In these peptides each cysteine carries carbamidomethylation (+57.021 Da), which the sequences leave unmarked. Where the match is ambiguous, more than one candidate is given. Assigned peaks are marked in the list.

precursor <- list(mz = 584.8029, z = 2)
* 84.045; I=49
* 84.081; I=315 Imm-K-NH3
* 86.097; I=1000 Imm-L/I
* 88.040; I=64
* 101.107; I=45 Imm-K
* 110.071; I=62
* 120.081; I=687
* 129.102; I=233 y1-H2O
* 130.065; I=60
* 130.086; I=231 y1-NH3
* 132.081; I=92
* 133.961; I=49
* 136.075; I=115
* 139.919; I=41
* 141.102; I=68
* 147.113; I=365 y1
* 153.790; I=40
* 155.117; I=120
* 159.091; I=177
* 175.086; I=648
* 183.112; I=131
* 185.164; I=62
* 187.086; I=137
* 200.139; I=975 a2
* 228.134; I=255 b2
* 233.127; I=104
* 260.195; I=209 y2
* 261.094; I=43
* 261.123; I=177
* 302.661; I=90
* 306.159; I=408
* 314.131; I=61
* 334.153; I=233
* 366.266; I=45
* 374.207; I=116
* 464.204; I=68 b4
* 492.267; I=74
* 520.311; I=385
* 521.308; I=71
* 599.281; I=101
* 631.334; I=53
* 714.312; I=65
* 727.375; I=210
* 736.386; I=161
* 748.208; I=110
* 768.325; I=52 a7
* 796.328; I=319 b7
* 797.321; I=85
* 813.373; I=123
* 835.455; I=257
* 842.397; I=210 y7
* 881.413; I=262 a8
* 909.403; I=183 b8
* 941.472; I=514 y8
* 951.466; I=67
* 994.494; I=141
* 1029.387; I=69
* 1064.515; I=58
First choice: NIVDMSNLIK with a sodium ion in place of a proton (+21.982 Da); the site is not settled 85%; else FWVSEPYLK 5%
From protein: Ubiquitin-like protein, putative (PF3D7_0922100, Q8I2T2)
Residues: 699-708
Measured neutral mass: 1167.591 Da

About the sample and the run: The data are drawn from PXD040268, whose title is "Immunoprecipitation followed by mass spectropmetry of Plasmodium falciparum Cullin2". The sample was obtained from Plasmodium falciparum 3D7. Sample details: material: asexual blood-stage parasites (saponin-isolated); genotype: PfCullin-2-cDDHA knock-in (HA-tagged); treatment: bait PfCullin-2-HA; extract: anti-HA immunoprecipitate. The proteins were cleaved with trypsin. Setup: Q Exactive HF, HCD.